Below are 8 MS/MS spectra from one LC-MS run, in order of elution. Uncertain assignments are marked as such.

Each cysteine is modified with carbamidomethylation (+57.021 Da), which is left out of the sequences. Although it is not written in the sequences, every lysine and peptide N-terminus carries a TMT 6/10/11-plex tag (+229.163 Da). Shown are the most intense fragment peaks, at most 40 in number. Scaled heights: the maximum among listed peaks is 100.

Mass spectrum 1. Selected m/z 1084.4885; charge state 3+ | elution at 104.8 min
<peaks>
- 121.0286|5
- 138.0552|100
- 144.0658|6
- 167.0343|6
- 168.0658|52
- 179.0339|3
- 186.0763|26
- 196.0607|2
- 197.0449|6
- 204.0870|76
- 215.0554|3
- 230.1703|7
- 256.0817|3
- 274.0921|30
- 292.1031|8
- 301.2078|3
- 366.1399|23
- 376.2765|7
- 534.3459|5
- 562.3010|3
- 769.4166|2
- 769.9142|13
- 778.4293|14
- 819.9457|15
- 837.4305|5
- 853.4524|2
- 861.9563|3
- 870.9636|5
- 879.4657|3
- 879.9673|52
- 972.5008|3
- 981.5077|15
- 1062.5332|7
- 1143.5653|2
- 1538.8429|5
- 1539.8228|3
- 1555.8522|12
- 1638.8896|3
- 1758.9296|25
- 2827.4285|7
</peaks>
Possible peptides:
  ASSSFQAN[Glycan:HexNAc3Hex4Fuc1NeuAc1]GTK at M+1 | 90%
Calculated monoisotopic mass: 3249.4435 Da | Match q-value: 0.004
Peaks accounted for: 376.2765 = y1 | 534.3459 = y3 | 301.2078 = b1 | 562.3010 = b4 | 837.4305 = b6 | 138.0552 = HexNAc fragment | 144.0658 = HexNAc fragment | 168.0658 = HexNAc-2H2O | 186.0763 = HexNAc-H2O | 204.0870 = HexNAc | 274.0921 = NeuAc-H2O | 292.1031 = NeuAc | 366.1399 = HexHexNAc | 778.4293 = Y0^2 | 879.9673 = Y1^2 | 981.5077 = Y2^2 | 1062.5332 = Y3^2 | 1143.5653 = Y4^2 | 1555.8522 = Y0 | 1758.9296 = Y1 | 230.1703 = intact tag

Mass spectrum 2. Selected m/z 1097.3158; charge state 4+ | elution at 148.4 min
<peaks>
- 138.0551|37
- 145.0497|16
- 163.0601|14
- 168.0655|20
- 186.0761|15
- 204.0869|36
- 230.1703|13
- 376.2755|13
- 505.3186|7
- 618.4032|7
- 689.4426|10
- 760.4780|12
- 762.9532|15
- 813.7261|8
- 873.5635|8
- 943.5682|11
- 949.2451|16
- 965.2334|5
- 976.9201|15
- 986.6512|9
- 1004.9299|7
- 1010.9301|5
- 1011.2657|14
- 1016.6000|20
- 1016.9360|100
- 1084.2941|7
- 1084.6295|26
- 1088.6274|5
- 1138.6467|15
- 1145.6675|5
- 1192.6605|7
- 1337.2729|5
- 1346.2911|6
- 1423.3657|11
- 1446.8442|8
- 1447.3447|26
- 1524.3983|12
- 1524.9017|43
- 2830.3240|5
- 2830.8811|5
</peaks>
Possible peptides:
  NLEKN[Glycan:HexNAc2Hex7]STKQEILAALEK | 90%
Calculated monoisotopic mass: 4385.2381 Da | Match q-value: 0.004
Peaks accounted for: 376.2755 = y1 | 505.3186 = y2 | 618.4032 = y3 | 689.4426 = y4 | 760.4780 = y5 | 873.5635 = y6 | 986.6512 = y7 | 138.0551 = HexNAc fragment | 168.0655 = HexNAc-2H2O | 186.0761 = HexNAc-H2O | 204.0869 = HexNAc | 762.9532 = Y1^4 | 813.7261 = Y2^4 | 949.2451 = Y0^3 | 1016.9360 = Y1^3 | 1084.6295 = Y2^3 | 1138.6467 = Y3^3 | 1192.6605 = Y4^3 | 1423.3657 = Y0^2 | 1524.9017 = Y1^2 | 230.1703 = intact tag

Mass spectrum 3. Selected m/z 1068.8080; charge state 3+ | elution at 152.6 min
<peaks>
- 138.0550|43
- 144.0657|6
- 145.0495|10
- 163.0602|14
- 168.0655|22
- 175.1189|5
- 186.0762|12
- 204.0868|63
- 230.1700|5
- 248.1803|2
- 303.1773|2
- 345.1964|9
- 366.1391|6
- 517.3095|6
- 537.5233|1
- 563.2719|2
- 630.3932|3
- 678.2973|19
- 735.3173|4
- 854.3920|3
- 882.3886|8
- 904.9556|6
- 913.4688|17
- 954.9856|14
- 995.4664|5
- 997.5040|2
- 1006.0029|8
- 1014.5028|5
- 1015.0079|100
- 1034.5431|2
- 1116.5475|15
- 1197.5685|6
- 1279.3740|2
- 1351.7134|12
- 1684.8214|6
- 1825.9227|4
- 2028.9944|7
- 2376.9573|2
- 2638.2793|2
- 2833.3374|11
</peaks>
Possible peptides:
  DMSDGFISN[Glycan:HexNAc2Hex6]LTIQR | 90%
Calculated monoisotopic mass: 3203.4000 Da | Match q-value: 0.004
Peaks accounted for: 175.1189 = y1 | 303.1773 = y2 | 517.3095 = y4 | 630.3932 = y5 | 345.1964 = b1 | 563.2719 = b3 | 678.2973 = b4 | 735.3173 = b5 | 882.3886 = b6 | 995.4664 = b7 | 854.3920 = a6 | 138.0550 = HexNAc fragment | 144.0657 = HexNAc fragment | 168.0655 = HexNAc-2H2O | 186.0762 = HexNAc-H2O | 204.0868 = HexNAc | 366.1391 = HexHexNAc | 913.4688 = Y0^2 | 1015.0079 = Y1^2 | 1116.5475 = Y2^2 | 1197.5685 = Y3^2 | 1825.9227 = Y0 | 2028.9944 = Y1 | 230.1700 = intact tag

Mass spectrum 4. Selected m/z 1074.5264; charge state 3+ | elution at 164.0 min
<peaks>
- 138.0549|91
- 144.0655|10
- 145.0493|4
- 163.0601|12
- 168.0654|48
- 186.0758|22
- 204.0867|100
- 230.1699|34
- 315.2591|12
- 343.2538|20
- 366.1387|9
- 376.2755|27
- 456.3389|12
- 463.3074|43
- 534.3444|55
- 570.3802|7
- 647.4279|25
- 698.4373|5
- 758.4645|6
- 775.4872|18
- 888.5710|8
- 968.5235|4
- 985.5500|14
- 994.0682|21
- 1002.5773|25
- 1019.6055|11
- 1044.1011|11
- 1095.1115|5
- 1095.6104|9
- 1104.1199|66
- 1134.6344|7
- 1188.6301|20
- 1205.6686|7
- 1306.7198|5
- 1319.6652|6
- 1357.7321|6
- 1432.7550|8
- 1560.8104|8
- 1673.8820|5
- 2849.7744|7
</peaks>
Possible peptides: not identified

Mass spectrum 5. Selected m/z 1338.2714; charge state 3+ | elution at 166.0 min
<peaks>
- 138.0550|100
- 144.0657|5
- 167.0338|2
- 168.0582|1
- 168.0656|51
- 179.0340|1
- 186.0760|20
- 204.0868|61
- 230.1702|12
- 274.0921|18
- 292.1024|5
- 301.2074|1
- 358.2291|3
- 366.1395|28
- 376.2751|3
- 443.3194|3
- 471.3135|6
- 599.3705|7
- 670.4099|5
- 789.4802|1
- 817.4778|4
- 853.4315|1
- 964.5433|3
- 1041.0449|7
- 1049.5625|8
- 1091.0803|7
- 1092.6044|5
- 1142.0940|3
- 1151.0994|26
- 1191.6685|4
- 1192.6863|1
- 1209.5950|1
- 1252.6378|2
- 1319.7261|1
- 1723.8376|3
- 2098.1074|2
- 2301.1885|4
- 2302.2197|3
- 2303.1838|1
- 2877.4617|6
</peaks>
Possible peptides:
  AGLQAFFQVQECN[Glycan:HexNAc4Hex5NeuAc1]K at M+1 | 90%
Calculated monoisotopic mass: 4010.7853 Da | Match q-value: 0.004
Peaks accounted for: 376.2751 = y1 | 301.2074 = b1 | 358.2291 = b2 | 471.3135 = b3 | 599.3705 = b4 | 670.4099 = b5 | 817.4778 = b6 | 964.5433 = b7 | 1092.6044 = b8 | 1191.6685 = b9 | 1319.7261 = b10 | 443.3194 = a3 | 789.4802 = a6 | 138.0550 = HexNAc fragment | 144.0657 = HexNAc fragment | 168.0656 = HexNAc-2H2O | 186.0760 = HexNAc-H2O | 204.0868 = HexNAc | 274.0921 = NeuAc-H2O | 292.1024 = NeuAc | 366.1395 = HexHexNAc | 1049.5625 = Y0^2 | 1151.0994 = Y1^2 | 1252.6378 = Y2^2 | 2098.1074 = Y0 | 2301.1885 = Y1 | 230.1702 = intact tag

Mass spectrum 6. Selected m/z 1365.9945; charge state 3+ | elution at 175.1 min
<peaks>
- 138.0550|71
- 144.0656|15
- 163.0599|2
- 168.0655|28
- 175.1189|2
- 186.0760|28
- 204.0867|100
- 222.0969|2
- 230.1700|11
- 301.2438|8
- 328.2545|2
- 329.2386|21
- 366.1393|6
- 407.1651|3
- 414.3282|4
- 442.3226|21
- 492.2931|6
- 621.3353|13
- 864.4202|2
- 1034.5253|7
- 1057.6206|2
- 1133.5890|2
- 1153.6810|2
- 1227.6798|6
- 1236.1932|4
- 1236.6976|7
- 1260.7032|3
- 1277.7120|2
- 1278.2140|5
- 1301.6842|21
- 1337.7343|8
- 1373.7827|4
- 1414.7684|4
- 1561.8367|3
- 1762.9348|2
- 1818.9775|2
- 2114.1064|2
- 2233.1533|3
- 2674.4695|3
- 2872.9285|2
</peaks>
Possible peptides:
  VLPN[Glycan:HexNAc4Hex5]GSLFLPAVGIQDEGIFR at M+2 | 90%
Calculated monoisotopic mass: 4092.9603 Da | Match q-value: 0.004
Peaks accounted for: 175.1189 = y1 | 492.2931 = y4 | 621.3353 = y5 | 864.4202 = y7 | 1034.5253 = y9 | 1133.5890 = y10 | 1301.6842 = y12 | 1414.7684 = y13 | 1561.8367 = y14 | 1818.9775 = y17 | 329.2386 = b1 | 442.3226 = b2 | 1057.6206 = b8 | 1153.6810 = b9-NH3 | 301.2438 = a1 | 414.3282 = a2 | 138.0550 = HexNAc fragment | 144.0656 = HexNAc fragment | 168.0655 = HexNAc-2H2O | 186.0760 = HexNAc-H2O | 204.0867 = HexNAc | 366.1393 = HexHexNAc | 1236.1932 = Y0^2 | 1337.7343 = Y1^2 | 2674.4695 = Y1 | 230.1700 = intact tag | 1236.6976 = Y0^2 isotope

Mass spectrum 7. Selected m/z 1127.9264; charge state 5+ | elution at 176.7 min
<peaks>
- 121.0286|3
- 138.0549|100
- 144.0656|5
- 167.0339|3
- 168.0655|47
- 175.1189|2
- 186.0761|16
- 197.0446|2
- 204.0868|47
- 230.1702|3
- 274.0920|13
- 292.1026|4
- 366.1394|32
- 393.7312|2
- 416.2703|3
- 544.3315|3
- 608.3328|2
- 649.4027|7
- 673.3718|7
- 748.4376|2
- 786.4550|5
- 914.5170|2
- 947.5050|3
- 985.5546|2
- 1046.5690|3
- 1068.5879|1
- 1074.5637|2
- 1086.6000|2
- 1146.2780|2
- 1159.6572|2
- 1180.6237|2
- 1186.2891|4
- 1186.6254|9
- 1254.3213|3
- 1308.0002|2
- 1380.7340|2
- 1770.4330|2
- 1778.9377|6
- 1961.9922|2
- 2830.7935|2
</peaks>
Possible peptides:
  SVQEIQATFFYFTPNKTEDTIFLR with an N-glycan of about 2280 Da, composition not settled, taking the precursor as the M+2 isotope peak | 90%
Peaks accounted for: 175.1189 = y1 | 649.4027 = y5 | 416.2703 = b2 | 544.3315 = b3 | 673.3718 = b4 | 786.4550 = b5 | 914.5170 = b6 | 985.5546 = b7 | 1086.6000 = b8 | 1380.7340 = b10 | 1068.5879 = b8-H2O | 138.0549 = HexNAc fragment | 144.0656 = HexNAc fragment | 168.0655 = HexNAc-2H2O | 186.0761 = HexNAc-H2O | 204.0868 = HexNAc | 366.1394 = HexHexNAc | 1186.2891 = Y1^3 | 1308.0002 = Y3^3 | 1778.9377 = Y1^2 | 230.1702 = intact tag | 1186.6254 = Y1^3 isotope

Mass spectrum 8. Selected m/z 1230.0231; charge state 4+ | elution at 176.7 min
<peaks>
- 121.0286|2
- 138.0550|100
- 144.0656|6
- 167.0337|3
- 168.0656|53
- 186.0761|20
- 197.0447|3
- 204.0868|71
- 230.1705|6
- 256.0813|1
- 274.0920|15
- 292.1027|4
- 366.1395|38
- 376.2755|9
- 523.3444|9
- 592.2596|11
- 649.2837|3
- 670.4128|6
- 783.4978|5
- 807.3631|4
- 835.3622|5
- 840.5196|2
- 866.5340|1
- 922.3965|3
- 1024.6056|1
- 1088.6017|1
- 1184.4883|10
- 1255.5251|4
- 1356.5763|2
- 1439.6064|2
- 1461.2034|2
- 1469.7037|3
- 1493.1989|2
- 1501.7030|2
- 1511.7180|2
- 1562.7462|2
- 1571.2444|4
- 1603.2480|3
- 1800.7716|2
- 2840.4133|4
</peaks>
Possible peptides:
  CSDGWSFDATTLDDN[Glycan:HexNAc4Hex5NeuAc1]GTM[Oxidation]LFFK at M+1 | 90%
Calculated monoisotopic mass: 4915.0650 Da | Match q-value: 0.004
Peaks accounted for: 376.2755 = y1 | 523.3444 = y2 | 670.4128 = y3 | 783.4978 = y4 | 1088.6017 = y7 | 592.2596 = b3 | 649.2837 = b4 | 835.3622 = b5 | 922.3965 = b6 | 1184.4883 = b8 | 1255.5251 = b9 | 1356.5763 = b10 | 1800.7716 = b14 | 866.5340 = y5-CH4SO | 1024.6056 = y7-CH4SO | 1439.6064 = b11-H2O | 807.3631 = a5 | 138.0550 = HexNAc fragment | 144.0656 = HexNAc fragment | 168.0656 = HexNAc-2H2O | 186.0761 = HexNAc-H2O | 204.0868 = HexNAc | 274.0920 = NeuAc-H2O | 292.1027 = NeuAc | 366.1395 = HexHexNAc | 1501.7030 = Y0^2 | 1603.2480 = Y1^2 | 230.1705 = intact tag

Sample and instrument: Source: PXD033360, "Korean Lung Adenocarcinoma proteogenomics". Origin (species): Homo sapiens. Experimental condition: material: lung tissue; clinical group: never-smoker lung adenocarcinoma without EGFR or ALK alteration; extract: tryptic peptides, high-pH reversed-phase fraction, global proteome; fraction: 12. The digest was prepared with trypsin. Measured on Q Exactive (HCD).